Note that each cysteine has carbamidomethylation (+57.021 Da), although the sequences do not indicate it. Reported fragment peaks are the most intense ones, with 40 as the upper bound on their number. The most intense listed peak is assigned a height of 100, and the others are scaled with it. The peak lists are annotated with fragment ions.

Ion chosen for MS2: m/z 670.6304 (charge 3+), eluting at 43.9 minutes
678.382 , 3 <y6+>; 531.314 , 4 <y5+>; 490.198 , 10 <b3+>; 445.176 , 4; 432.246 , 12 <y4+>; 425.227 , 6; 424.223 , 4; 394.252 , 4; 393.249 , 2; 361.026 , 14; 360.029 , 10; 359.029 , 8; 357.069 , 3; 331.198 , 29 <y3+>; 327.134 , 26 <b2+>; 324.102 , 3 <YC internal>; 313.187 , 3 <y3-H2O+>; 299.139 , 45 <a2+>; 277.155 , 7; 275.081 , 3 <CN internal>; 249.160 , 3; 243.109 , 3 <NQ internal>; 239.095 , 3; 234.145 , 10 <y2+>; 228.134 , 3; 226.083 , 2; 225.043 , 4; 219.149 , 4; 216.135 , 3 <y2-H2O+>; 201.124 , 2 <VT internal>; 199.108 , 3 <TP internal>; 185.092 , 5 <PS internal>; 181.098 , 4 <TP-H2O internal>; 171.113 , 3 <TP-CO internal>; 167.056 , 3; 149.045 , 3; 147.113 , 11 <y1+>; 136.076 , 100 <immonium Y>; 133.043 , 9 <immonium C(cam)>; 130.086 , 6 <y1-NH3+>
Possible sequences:
  YYYYYCNQNFVTPSK | 75%

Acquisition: Derived from Equus caballus. Recorded for this sample: material: synovial fluid; health: osteochondrosis; extract: ProteoMiner low-abundance protein enrichment, on-bead tryptic digest. The protease here was trypsin. Tandem mass spectra were obtained on Q Exactive.